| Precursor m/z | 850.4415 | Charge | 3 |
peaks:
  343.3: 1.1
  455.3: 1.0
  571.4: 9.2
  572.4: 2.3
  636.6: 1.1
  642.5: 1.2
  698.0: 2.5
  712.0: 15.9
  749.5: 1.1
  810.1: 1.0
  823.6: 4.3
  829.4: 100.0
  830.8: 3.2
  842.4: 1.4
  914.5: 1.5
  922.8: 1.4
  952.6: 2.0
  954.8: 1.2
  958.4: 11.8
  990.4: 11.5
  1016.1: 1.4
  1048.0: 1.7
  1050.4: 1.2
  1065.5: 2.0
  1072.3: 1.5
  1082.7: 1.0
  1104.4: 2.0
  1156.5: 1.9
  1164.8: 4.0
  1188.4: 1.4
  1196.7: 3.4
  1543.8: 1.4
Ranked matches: no reliable match
Precursor neutral mass: 2548.303 Da

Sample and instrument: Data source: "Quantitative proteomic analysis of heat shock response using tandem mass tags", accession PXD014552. Origin (species): Saccharomyces cerevisiae. Sample details: run type: fraction series; method: TMT 2-plex, multinotch SPS-MS3, Orbitrap Fusion; fraction: super-fraction 12. MS2 resolution: low (0.5 m/z tolerance).